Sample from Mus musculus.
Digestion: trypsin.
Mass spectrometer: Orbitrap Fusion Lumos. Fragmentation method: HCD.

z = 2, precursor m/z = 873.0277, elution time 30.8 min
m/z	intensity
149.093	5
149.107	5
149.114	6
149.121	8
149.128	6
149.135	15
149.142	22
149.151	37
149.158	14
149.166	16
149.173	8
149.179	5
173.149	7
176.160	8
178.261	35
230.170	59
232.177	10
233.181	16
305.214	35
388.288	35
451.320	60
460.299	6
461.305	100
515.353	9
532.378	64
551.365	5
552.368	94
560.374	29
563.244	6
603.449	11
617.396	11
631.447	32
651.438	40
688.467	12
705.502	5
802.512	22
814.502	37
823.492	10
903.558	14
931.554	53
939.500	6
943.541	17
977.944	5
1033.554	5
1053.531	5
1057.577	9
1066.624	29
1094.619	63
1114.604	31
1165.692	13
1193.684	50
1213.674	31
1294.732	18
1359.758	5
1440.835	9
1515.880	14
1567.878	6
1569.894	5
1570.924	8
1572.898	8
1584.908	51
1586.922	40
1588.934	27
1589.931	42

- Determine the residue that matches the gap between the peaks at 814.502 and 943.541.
  Gap 129.039: glutamate (E), residue mass 129.043.

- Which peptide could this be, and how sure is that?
  1. VK(+304.21)VGNEYVTK(+304.21) (confidence 0.99)

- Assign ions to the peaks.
  305.214 -> tag ion; 451.320 -> y1; 515.353 -> b2-NH3; 532.378 -> b2; 552.368 -> y2; 603.449 -> a3; 631.447 -> b3; 651.438 -> y3; 688.467 -> b4; 802.512 -> b5; 814.502 -> y4; 823.492 -> y9(2+); 903.558 -> a6; 931.554 -> b6; 943.541 -> y5; 1057.577 -> y6; 1066.624 -> a7; 1094.619 -> b7; 1114.604 -> y7; 1165.692 -> a8; 1193.684 -> b8; 1213.674 -> y8; 1294.732 -> b9

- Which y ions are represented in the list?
  y1, y2, y3, y4, y5, y6, y7, y8 and y9.

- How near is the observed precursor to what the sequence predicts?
  m/z calculated: 873.0263. Resulting error: +1.6 ppm.

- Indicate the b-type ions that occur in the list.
  b2, b3, b4, b5, b6, b7, b8 and b9.